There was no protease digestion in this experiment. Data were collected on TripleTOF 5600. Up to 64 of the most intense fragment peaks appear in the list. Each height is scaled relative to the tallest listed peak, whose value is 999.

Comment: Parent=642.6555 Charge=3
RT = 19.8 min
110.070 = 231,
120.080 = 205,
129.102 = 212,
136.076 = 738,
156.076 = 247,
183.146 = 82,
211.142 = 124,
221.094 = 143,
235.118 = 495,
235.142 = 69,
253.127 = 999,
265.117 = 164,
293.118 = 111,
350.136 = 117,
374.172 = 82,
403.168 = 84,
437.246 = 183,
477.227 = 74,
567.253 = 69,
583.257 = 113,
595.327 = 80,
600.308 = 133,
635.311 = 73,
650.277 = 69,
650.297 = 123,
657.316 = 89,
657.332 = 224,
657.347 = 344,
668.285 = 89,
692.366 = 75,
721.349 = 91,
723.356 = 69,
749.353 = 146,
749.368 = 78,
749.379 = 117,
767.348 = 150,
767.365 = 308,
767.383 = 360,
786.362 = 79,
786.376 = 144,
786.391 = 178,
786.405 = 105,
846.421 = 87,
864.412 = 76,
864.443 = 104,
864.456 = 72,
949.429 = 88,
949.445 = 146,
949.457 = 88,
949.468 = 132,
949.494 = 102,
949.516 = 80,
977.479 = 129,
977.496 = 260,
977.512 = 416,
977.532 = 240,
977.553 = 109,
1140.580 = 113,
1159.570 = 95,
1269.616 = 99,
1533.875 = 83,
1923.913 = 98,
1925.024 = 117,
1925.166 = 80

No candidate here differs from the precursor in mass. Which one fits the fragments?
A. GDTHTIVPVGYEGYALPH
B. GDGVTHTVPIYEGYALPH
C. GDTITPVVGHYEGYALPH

B = GDGVTHTVPIYEGYALPH. Ion matches (b and y): 11 for A, 16 for B and 11 for C.

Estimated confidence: 99%
Ion assignments: 110.070 immonium H, 136.076 immonium Y, 156.076 y(1), 183.146 PI-CO internal, 211.142 PI internal, 221.094 GY internal, 235.118 y(2)-H2O, 253.127 y(2), 350.136 YEG internal, 437.246 y(4), 567.253 b(6), 600.308 y(5), 635.311 b(12)(2+), 650.297 b(7)-H2O, 657.332 y(6), 668.285 b(7), 749.353 b(8)-H2O, 767.365 b(8), 786.376 y(7), 846.421 b(9)-H2O, 864.412 b(9), 949.445 y(8), 949.516 a(10), 977.512 b(10), 1140.580 b(11), 1159.570 y(10), 1269.616 b(12)